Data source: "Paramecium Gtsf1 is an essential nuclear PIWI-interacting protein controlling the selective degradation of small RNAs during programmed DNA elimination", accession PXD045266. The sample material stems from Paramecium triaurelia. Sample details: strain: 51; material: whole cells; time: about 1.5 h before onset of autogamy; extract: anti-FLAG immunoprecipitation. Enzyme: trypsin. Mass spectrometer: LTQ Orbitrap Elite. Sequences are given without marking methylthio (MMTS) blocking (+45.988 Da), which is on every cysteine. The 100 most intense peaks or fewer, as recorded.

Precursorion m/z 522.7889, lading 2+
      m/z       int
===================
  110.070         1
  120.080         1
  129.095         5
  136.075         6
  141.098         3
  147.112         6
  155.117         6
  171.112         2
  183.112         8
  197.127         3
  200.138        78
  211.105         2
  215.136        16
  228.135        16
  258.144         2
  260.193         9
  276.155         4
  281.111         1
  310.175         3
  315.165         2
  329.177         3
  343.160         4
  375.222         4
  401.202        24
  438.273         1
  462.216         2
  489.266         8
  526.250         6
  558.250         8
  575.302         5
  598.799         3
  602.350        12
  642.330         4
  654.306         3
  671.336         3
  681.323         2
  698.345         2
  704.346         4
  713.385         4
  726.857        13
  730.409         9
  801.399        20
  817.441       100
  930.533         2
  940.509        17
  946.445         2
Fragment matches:
147.11: y1
200.14: a2
211.11: b2-NH3
228.14: b2
260.19: y2
315.17: b3
343.16: internal LND
375.22: y3
489.27: y4
602.35: y5
713.39: y6-NH3
730.41: y6
817.44: y7
930.53: y8
Proposed peptides:
  NISQLNDIK - 0.99
Chemical formula: C44H77N13O16
Monoisotopic mass: 1043.5611 Da
Precursor error: +2.0 ppm
Backbone bonds with an ion: 8 of 8
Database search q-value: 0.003
Observed mass: 1043.563 Da
Residues whose order the peaks leave open: none